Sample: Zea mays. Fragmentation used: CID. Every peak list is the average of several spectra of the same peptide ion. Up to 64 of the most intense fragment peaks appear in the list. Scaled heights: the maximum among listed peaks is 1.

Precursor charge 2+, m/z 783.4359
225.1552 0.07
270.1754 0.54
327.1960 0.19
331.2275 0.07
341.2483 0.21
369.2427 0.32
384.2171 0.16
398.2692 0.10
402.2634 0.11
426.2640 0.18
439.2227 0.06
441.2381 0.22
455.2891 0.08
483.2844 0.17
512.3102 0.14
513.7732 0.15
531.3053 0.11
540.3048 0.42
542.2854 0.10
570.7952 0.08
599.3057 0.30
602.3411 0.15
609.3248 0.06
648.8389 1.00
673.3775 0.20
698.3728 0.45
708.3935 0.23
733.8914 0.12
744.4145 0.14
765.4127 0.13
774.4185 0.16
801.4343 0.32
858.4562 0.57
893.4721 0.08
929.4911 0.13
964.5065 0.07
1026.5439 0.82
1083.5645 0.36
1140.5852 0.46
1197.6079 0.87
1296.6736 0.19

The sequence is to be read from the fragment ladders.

Neutral mass 1564.857 Da (precursor m/z 783.4359, 2+).

y fragments, read from the C-terminus, starting with one water and one proton (19.018):
y(n) 331.2275: +312.2097 = a mass that would fit R + R
y(n) 402.2634: +71.0359 = A
y(n) 531.3053: +129.0419 = E
y(n) 602.3411: +71.0358 = A
y(n) 673.3775: +71.0364 = A
y(n) 744.4145: +71.0370 = A
y(n) 801.4343: +57.0198 = G
y(n) 858.4562: +57.0219 = G
y(n) 929.4911: +71.0349 = A
y(n) 1026.5439: +97.0528 = P
y(n) 1083.5645: +57.0206 = G
y(n) 1140.5852: +57.0207 = G
y(n) 1197.6079: +57.0227 = G
y(n) 1296.6736: +99.0657 = V
Step from the last y ion to MH+: 269.19 = possibly L/I + R

The b series is read from the N-terminus and starts from a proton (1.007):
b(n) 270.1754: +269.1681 = possibly L/I + R
b(n) 369.2427: +99.0673 = V
b(n) 426.2640: +57.0213 = G
b(n) 483.2844: +57.0204 = G
b(n) 540.3048: +57.0204 = G
b(n) 708.3935: +168.0887 = possibly A + P
b(n) 765.4127: +57.0192 = G
b(n) 893.4721: +128.0594 = possibly Q, or A + G
b(n) 964.5065: +71.0344 = A

Sequence with mass gaps: [269.1681]VGGGPAGGAAAEA[312.2097].

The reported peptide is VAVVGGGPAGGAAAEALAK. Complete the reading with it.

- VAV: calculated 269.174, observed 269.1681
- LAK: calculated 312.216, observed 312.2097
Total: 1564.857 Da calculated, 1564.857 Da from the precursor.

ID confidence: 99%
Fragment annotation:
270.18	b3
327.20	int AVVG
331.23	y3
341.25	a4
369.24	b4
398.27	a5
402.26	y4
426.26	b5
455.29	a6
483.28	b6
512.31	a7
513.77	y12(2+)
531.31	y5
540.30	b7
542.29	y13(2+)
570.80	y14(2+)
599.31	y15(2+)
602.34	y6
648.84	y16(2+)
673.38	y7
698.37	y17(2+)
708.39	b9
733.89	y18(2+)
744.41	y8
765.41	b10
774.42	p-H2O(2+)
801.43	y9
858.46	y10
893.47	b12
929.49	y11
964.51	b13
1026.54	y12
1083.56	y13
1140.59	y14
1197.61	y15
1296.67	y16